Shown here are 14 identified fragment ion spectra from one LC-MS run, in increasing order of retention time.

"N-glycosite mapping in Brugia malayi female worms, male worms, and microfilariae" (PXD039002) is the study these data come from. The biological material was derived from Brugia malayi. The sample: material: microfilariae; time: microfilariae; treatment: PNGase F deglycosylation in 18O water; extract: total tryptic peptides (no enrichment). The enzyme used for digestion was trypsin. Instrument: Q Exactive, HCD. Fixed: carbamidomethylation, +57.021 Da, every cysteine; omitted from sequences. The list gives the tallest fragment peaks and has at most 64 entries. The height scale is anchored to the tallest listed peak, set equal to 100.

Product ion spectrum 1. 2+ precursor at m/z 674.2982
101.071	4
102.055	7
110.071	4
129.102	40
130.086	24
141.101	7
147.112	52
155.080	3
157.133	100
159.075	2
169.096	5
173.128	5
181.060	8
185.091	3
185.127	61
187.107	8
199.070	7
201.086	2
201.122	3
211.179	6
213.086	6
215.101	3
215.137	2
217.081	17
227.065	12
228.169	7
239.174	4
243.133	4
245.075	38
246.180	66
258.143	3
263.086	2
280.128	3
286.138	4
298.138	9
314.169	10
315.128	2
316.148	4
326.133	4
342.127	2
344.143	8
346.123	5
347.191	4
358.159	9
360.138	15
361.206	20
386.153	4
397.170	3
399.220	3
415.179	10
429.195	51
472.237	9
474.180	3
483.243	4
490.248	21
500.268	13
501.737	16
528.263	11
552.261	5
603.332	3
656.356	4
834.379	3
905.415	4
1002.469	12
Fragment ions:
147.11  y1 +K
347.19  y3 +AE
834.38  y7
905.42  y8 +A
1002.47  y9 +P
501.74  y9^2
552.26  y10^2 +T
245.08  b2 +DE
346.12  b3 +T
129.10  y1-H2O
130.09  y1-NH3
258.14  y2-H2O
227.07  b2-H2O
217.08  a2
280.13  int PAE-H2O
298.14  int PAE
101.07  Q immonium
102.06  E immonium
Possible sequences: {"DETPAEQTEAEK": "very strong"}

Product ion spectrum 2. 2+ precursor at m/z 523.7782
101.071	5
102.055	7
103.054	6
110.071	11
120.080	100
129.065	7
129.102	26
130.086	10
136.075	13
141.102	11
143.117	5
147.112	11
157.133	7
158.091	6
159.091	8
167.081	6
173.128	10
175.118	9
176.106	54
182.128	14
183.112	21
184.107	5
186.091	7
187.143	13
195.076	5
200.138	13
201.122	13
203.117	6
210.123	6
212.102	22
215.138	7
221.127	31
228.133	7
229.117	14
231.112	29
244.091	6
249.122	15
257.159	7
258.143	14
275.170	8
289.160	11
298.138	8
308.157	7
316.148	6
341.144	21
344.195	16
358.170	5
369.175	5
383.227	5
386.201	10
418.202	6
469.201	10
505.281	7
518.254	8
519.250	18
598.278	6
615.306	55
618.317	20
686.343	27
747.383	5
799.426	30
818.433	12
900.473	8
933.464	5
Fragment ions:
175.12  y1 +R
289.16  y3 +GG
418.20  y4 +E
519.25  y5 +T
618.32  y6 +V
818.43  y8 +SL
933.46  y9 +D
229.12  b2 +LD
316.15  b3 +S
158.09  y1-NH3
298.14  b3-H2O
201.12  a2
102.06  E immonium
Possible sequences: {"LDSLVTEGGR": "strong"}

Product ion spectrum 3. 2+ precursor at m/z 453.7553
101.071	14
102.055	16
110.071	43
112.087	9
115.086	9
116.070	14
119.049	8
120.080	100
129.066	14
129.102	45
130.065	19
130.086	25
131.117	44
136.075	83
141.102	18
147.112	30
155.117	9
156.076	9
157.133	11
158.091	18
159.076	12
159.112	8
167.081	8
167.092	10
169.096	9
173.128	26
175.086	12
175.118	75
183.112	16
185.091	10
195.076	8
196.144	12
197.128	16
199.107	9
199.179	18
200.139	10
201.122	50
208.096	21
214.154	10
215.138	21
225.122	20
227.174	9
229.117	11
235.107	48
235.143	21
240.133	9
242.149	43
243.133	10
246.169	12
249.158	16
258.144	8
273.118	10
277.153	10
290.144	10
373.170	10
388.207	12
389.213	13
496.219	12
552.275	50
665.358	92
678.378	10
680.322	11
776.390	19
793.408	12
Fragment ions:
175.12  y1 +R
290.14  y2 +D
389.21  y3 +V
552.28  y4 +Y
665.36  y5 +I
242.15  b2 +LQ
158.09  y1-NH3
273.12  y2-NH3
776.39  y6-NH3
388.21  y6-H2O^2
225.12  b2-NH3
214.15  a2
101.07  Q immonium
112.09  R-NH3 immonium
136.08  Y immonium
Possible sequences: {"LQIYVDR": "very strong"}

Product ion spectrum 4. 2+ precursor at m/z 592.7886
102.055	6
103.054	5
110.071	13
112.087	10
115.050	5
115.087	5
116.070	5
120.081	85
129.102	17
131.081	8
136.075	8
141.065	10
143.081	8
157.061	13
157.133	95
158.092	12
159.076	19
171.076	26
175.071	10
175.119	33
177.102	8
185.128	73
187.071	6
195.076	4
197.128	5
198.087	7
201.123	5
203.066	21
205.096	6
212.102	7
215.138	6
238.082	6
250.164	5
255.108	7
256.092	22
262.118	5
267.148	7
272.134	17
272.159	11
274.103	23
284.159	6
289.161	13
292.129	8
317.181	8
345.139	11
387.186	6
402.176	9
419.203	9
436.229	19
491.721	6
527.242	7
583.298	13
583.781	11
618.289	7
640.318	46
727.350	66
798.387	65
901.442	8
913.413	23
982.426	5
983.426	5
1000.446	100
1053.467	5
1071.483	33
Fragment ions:
175.12  y1 +R
289.16  y2 +N
436.23  y3 +F
583.30  y4 +F
640.32  y5 +G
727.35  y6 +S
798.39  y7 +A
913.41  y8 +D
1000.45  y9 +S
1071.48  y10 +A
185.13  b2 +IA
272.16  b3 +S
387.19  b4 +D
158.09  y1-NH3
272.13  y2-NH3
419.20  y3-NH3
983.43  y9-NH3
491.72  y9-H2O^2
1053.47  y10-H2O
527.24  b6-H2O
157.13  a2
583.78  prec-H2O^2
131.08  int AS-CO
141.07  int AS-H2O
159.08  int AS
175.07  int SD-CO
177.10  int GF-CO
187.07  int DA
203.07  int SD
205.10  int GF
256.09  int ASD-H2O
262.12  int FN
274.10  int ASD
292.13  int SGF
345.14  int ASDA
112.09  R-NH3 immonium
120.08  F immonium
Possible sequences: {"IASDASGFFNR": "very strong"}

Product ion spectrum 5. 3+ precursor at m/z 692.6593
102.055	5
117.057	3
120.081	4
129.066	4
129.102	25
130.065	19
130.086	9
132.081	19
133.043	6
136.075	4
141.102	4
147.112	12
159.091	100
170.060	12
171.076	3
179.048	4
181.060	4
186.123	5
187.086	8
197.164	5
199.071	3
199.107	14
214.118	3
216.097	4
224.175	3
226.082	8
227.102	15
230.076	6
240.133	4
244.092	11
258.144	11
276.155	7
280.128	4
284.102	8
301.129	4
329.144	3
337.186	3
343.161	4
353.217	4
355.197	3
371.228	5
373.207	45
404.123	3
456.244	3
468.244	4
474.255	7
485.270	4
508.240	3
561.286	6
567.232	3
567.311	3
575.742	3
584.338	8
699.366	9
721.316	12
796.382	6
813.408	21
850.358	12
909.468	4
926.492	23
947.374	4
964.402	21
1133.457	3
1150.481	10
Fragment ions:
147.11  y1 +K
276.16  y2 +E
373.21  y3 +P
474.26  y4 +T
561.29  y5 +S
721.32  y6 +C
850.36  y7 +E
964.40  y8 +N
1150.48  y9 +W
575.74  y9^2
371.23  b3 +KLE
485.27  b4 +N
584.34  b5 +V
699.37  b6 +D
813.41  b7 +N
926.49  b8 +I
129.10  y1-H2O
130.09  y1-NH3
258.14  y2-H2O
355.20  y3-H2O
456.24  y4-H2O
947.37  y8-NH3
1133.46  y9-NH3
567.23  y9-NH3^2
224.18  b2-H2O
353.22  b3-H2O
468.24  b4-NH3
567.31  b5-NH3
796.38  b7-NH3
909.47  b8-NH3
186.12  int NV-CO
199.11  int TP
214.12  int NV
216.10  int EN-CO
226.08  int EN-H2O
227.10  int PE
230.08  int DN
244.09  int EN
301.13  int WN
329.14  int NVD
343.16  int ENV
404.12  int NEC
102.06  E immonium
133.04  C(cam) immonium
159.09  W immonium
Possible sequences: {"KLENVDNIWNECSTPEK": "very strong"}

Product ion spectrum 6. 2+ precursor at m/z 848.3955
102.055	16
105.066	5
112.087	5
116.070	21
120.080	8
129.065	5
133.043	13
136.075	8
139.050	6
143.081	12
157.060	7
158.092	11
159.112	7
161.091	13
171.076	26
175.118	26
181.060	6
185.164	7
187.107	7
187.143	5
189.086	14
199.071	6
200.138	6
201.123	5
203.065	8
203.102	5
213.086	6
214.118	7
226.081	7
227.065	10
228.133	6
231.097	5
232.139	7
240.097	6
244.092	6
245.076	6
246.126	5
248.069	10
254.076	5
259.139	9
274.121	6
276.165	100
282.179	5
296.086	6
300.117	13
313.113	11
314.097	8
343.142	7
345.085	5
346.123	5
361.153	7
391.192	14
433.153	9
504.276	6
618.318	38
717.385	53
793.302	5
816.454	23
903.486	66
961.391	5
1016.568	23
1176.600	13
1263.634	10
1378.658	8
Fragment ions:
175.12  y1 +R
276.17  y2 +T
391.19  y3 +D
504.28  y4 +L
618.32  y5 +N
717.39  y6 +V
816.45  y7 +V
903.49  y8 +S
1016.57  y9 +L
1176.60  y10 +C
1263.63  y11 +S
1378.66  y12 +D
189.09  b2 +ST
433.15  b4 +ED
793.30  b7 +SCL
158.09  y1-NH3
259.14  y2-NH3
171.08  b2-H2O
300.12  b3-H2O
961.39  b9-H2O
161.09  a2
159.11  int SV-CO
187.11  int SV
200.14  int NL-CO
201.12  int LS
203.07  int DS
203.10  int TE-CO
213.09  int TE-H2O
214.12  int VN
227.07  int ED-H2O
228.13  int NL
231.10  int TE
245.08  int ED
246.13  int CL-CO
248.07  int SC
274.12  int CL
343.14  int SCL-H2O
346.12  int TED
361.15  int SCL
102.06  E immonium
112.09  R-NH3 immonium
133.04  C(cam) immonium
Possible sequences: {"STEDSCLSVVNLDTR": "very strong"}

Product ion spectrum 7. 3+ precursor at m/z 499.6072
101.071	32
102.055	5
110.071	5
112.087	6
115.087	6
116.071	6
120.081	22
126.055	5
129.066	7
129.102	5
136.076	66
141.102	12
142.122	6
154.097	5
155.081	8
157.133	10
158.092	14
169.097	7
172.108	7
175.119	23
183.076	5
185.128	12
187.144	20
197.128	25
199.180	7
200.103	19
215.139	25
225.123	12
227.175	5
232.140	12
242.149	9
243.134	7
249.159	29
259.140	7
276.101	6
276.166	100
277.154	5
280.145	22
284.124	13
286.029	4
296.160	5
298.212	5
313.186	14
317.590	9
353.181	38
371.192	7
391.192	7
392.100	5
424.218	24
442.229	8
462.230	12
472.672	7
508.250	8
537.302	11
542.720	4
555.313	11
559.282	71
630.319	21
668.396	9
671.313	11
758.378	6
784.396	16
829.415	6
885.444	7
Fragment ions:
175.12  y1 +R
276.17  y2 +T
391.19  y3 +D
462.23  y4 +A
559.28  y5 +P
280.15  y5^2
630.32  y6 +A
758.38  y7 +Q
829.42  y8 +A
243.13  b2 +EL
371.19  b3 +Q
442.23  b4 +A
555.31  b5 +L
668.40  b6 +L
158.09  y1-NH3
259.14  y2-NH3
225.12  b2-H2O
353.18  b3-H2O
424.22  b4-H2O
537.30  b5-H2O
102.06  a1
215.14  a2
141.10  int AP-CO
157.13  int AL-CO
169.10  int AP
172.11  int QA-CO
185.13  int AL
199.18  int LL-CO
200.10  int QA
227.18  int LL
242.15  int LQ
284.12  int PAD
298.21  int ALL
313.19  int LQA
101.07  Q immonium
112.09  R-NH3 immonium
Possible sequences: {"ELQALLAQAPADTR": "very strong"}

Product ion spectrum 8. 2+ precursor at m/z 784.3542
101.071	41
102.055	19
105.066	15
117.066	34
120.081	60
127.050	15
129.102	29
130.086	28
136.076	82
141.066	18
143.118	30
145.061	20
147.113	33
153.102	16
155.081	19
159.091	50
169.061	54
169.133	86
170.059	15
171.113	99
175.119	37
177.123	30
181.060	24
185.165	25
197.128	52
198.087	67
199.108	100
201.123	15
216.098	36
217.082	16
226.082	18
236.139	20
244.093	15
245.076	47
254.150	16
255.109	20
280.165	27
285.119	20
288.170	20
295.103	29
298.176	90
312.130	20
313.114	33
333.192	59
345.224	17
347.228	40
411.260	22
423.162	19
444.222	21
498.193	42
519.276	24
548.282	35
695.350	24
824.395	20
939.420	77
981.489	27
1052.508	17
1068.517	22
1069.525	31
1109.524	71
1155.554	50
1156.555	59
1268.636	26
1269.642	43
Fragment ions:
147.11  y1 +K
333.19  y2 +W
548.28  y4 +SQ
695.35  y5 +F
824.40  y6 +E
939.42  y7 +D
1052.51  y8 +I
1109.52  y9 +G
244.09  b3 +EGG
129.10  y1-H2O
130.09  y1-NH3
444.22  y3-NH3
169.06  b2-H2O
226.08  b3-H2O
313.11  b4-H2O
498.19  b6-H2O
102.06  a1
216.10  a3
101.07  Q immonium
120.08  F immonium
159.09  W immonium
Possible sequences: {"EGGSQGIDEFSQWK": "very strong"}

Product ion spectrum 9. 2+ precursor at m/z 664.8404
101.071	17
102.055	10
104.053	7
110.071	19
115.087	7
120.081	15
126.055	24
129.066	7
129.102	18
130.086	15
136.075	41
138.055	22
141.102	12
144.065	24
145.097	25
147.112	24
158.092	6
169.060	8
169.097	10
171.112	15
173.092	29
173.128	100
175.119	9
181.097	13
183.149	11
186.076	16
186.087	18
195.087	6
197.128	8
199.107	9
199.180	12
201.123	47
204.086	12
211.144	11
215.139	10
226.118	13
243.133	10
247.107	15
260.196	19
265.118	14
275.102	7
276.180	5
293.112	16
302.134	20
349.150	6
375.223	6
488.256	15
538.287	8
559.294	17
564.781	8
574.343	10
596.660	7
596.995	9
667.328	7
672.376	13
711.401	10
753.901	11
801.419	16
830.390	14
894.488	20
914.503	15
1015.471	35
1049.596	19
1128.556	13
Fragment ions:
147.11  y1 +K
260.20  y2 +I
375.22  y3 +D
538.29  y4 +Y
667.33  y5 +E
830.39  y6 +Y
1015.47  y8 +GQ
1128.56  y9 +I
564.78  y9^2
201.12  b2 +SL
129.10  y1-H2O
130.09  y1-NH3
173.13  a2
349.15  int GQY
101.07  Q immonium
102.06  E immonium
136.08  Y immonium
Possible sequences: {"SLIGQYEYDIK": "very strong"}

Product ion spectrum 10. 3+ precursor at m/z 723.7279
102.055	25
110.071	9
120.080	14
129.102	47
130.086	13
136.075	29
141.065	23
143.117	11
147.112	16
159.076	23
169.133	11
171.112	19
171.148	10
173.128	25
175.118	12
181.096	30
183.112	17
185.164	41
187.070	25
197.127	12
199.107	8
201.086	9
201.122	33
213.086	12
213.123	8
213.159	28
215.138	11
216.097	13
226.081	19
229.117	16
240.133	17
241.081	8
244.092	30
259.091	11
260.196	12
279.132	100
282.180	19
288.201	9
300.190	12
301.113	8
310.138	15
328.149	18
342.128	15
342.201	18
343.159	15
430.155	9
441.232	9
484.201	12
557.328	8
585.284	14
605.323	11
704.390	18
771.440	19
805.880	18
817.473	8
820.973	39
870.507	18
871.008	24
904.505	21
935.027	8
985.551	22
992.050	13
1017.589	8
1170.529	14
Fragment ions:
147.11  y1 +K
260.20  y2 +L
985.55  y9
557.33  y10^2 +K
771.44  y14^2
820.97  y15^2 +V
870.51  y16^2 +V
935.03  y17^2 +E
992.05  y18^2 +N
187.07  b2 +GE
301.11  b3 +N
430.16  b4 +E
129.10  y1-H2O
130.09  y1-NH3
159.08  a2
102.06  E immonium
871.01  y16^2 iso1
Possible sequences: {"GENEVVTVVEKPDESALLLK": "strong"}

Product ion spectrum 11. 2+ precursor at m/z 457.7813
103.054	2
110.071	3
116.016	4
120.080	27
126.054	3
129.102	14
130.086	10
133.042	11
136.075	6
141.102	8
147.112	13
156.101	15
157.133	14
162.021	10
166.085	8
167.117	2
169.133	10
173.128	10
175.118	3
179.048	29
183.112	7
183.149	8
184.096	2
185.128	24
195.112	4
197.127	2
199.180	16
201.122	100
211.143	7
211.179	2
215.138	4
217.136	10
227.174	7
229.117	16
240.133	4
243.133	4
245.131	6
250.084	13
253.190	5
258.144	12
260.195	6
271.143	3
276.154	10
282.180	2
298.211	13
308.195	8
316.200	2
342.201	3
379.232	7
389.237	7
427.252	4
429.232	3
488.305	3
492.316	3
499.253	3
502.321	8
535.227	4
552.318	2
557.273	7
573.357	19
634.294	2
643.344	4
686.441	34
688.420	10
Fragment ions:
147.11  y1 +K
276.15  y2 +E
389.24  y3 +L
502.32  y4 +L
573.36  y5 +A
686.44  y6 +I
229.12  b2 +DI
342.20  b3 +I
129.10  y1-H2O
130.09  y1-NH3
258.14  y2-H2O
201.12  a2
298.21  int IIA
427.25  int ALLE
Possible sequences: {"DIIALLEK": "very strong"}

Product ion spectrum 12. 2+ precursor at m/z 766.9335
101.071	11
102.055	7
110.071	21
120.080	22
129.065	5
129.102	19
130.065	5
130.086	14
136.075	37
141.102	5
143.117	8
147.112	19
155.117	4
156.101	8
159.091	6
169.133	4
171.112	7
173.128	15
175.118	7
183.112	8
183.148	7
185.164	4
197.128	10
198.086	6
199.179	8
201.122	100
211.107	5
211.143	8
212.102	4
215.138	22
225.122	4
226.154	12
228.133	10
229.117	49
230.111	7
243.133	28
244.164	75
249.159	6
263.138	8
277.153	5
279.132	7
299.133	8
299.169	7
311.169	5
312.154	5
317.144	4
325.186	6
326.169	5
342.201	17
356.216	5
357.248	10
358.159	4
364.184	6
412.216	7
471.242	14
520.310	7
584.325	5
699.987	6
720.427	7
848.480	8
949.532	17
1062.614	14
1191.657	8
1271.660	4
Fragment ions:
147.11  y1 +K
244.16  y2 +P
357.25  y3 +I
520.31  y4 +Y
720.43  y6 +SI
848.48  y7 +Q
949.53  y8 +T
1062.61  y9 +L
1191.66  y10 +E
229.12  b2 +DI
342.20  b3 +L
471.24  b4 +E
584.33  b5 +L
129.10  y1-H2O
130.09  y1-NH3
226.15  y2-H2O
211.11  b2-H2O
201.12  a2
183.15  int IP-CO
197.13  int LT-H2O
211.14  int IP
212.10  int TQ-H2O
215.14  int LT
225.12  int LE-H2O
230.11  int TQ
243.13  int LE
249.16  int IY-CO
277.15  int IY
299.13  int TQS-H2O
317.14  int TQS
356.22  int ILE
364.18  int SIY
101.07  Q immonium
102.06  E immonium
136.08  Y immonium
Possible sequences: {"DILELTQSIYIPK": "very strong"}

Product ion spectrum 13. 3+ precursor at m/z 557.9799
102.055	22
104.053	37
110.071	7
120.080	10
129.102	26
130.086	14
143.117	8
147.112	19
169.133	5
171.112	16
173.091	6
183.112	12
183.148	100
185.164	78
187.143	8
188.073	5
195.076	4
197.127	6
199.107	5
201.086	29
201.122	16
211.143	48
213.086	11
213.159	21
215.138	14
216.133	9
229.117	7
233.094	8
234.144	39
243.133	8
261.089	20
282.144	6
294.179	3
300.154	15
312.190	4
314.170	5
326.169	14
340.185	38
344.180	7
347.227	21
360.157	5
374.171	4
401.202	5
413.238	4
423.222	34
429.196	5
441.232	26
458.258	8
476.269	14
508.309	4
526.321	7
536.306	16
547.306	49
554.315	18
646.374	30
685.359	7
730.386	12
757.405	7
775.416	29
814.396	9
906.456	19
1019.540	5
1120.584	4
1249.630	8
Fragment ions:
147.11  y1 +K
234.14  y2 +S
347.23  y3 +L
476.27  y4 +E
547.31  y5 +A
646.37  y6 +V
775.42  y7 +E
906.46  y8 +M
1019.54  y9 +L
1120.58  y10 +T
1249.63  y11 +E
730.39  y13^2 +PI
213.16  b2 +LV
129.10  y1-H2O
130.09  y1-NH3
216.13  y2-H2O
458.26  y4-H2O
757.41  y7-H2O
185.16  a2
282.14  int EVA-H2O
300.15  int EVA
314.17  int AEL
326.17  int IET-H2O
340.19  int PIE
344.18  int IET
360.16  int MEV
374.17  int LME
401.20  int AELS
413.24  int VAEL
429.20  int EVAE
441.23  int PIET
554.32  int PIETL
685.36  int PIETLM
102.06  E immonium
104.05  M immonium
Possible sequences: {"LVPIETLMEVAELSK": "very strong"}

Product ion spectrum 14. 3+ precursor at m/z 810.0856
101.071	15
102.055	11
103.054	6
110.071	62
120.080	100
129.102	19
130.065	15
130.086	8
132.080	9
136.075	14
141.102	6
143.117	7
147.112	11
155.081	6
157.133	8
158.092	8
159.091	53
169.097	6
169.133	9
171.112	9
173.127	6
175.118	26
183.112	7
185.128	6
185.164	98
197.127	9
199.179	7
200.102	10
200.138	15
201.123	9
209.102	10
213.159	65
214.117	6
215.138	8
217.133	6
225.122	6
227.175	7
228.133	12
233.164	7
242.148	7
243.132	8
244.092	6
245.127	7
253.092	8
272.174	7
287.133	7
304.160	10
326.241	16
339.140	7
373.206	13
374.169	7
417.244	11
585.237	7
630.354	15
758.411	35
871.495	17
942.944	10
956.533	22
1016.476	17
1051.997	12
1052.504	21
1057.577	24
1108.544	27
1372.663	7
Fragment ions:
175.12  y1 +R
304.16  y2 +E
417.24  y3 +I
630.35  y5 +NV
758.41  y6 +Q
871.50  y7 +L
1057.58  y8 +W
942.94  y16^2
1016.48  y17^2 +F
1052.00  y18^2 +A
1108.54  y19^2 +I
213.16  b2 +VI
326.24  b3 +I
158.09  y1-NH3
287.13  y2-NH3
185.16  a2
157.13  int IA-CO
185.13  int IA
199.18  int II-CO
209.10  int HA
214.12  int NV
215.14  int IE-CO
225.12  int IE-H2O
227.18  int II
242.15  int LQ
243.13  int IE
253.09  int DH
101.07  Q immonium
102.06  E immonium
110.07  H immonium
120.08  F immonium
159.09  W immonium
1052.50  y18^2 iso1
Possible sequences: {"VIIAFGGDHADFQWLQNVIER": "very strong"}